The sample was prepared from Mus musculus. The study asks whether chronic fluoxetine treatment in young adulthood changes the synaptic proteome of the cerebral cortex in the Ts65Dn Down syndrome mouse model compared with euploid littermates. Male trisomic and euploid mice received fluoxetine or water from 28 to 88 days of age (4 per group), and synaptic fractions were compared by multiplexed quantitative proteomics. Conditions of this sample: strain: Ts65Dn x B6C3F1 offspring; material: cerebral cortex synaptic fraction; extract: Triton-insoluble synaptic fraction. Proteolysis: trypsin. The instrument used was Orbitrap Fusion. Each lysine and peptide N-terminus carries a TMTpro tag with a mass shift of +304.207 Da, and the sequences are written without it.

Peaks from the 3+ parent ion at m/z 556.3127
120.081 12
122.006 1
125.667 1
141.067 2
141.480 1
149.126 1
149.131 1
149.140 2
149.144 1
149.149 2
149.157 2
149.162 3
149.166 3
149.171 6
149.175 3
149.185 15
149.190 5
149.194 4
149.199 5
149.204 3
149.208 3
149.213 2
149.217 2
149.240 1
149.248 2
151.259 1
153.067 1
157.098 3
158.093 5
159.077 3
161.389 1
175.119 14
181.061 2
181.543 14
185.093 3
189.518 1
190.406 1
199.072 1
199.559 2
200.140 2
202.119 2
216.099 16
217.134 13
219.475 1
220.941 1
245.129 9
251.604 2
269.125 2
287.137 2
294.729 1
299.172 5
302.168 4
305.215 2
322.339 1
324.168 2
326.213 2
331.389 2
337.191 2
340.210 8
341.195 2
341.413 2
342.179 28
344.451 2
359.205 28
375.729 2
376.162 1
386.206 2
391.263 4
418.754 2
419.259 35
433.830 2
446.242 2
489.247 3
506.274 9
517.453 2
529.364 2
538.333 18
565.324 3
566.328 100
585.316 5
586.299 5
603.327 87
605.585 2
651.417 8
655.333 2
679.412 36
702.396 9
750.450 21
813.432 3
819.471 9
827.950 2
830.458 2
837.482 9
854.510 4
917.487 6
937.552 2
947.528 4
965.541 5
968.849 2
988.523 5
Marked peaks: immonium F = 120.081, int AS-H2O = 141.067, int PS-CO = 157.098, y1-NH3 = 158.093, int AS = 159.077, y1 = 175.119, int PS = 185.093, int SQ = 216.099, y2-NH3 = 245.129, int ASQ-H2O = 269.125, int ASQ = 287.137, y5++ = 302.168, tag ion = 305.215, y3-H2O = 341.195, y3-NH3 = 342.179, y3 = 359.205, int ASQV = 386.206, a1 = 391.263, b1 = 419.259, y4-NH3 = 489.247, y4 = 506.274, a2 = 538.333, b2 = 566.328, y5-H2O = 585.316, y5-NH3 = 586.299, y5 = 603.327, a3 = 651.417, b3 = 679.412, y6 = 702.396, b4 = 750.450, y7-NH3 = 813.432, b5-H2O = 819.471, y7 = 830.458, b5 = 837.482, y8 = 917.487, a6 = 937.552, b6-H2O = 947.528, b6 = 965.541, y9 = 988.523
Putative peptide: NFLASQVPFPSR
Assignment confidence: 99%
Molecular formula: C71[13C]7H120N18[15N]2O20 | Theoretical neutral mass: 1665.9163 Da | Mass error: -0.0 ppm | Explained intensity: 75% | Backbone bonds with an ion: 10 of 11 | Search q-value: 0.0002 | Observed mass: 1665.916 Da